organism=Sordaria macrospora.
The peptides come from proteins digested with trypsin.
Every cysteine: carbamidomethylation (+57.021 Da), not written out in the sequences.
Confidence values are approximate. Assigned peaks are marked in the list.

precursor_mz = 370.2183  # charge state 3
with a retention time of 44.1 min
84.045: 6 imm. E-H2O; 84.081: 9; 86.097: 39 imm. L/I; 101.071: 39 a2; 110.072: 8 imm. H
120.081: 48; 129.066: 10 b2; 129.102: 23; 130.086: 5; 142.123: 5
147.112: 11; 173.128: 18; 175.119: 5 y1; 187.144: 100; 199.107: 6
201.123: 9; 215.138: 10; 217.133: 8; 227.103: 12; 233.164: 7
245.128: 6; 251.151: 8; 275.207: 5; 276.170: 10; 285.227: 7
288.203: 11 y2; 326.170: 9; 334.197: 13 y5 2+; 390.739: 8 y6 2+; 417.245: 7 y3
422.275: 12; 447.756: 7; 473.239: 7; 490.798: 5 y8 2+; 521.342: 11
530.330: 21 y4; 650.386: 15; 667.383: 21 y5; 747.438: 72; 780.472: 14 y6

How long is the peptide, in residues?
It has 10 residues.

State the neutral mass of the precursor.
(m/z − 1.00728) × 3 = 1107.633 Da.

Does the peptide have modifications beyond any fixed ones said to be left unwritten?
Negative.

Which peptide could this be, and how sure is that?
GASILHIELR
Certainty: fairly high
Looks chimeric with: TIFPEVFKK [z=3] - y1 147.112, b2 215.138, y2 275.207, y3 422.275, y4 521.342, y5 650.386, y6 747.438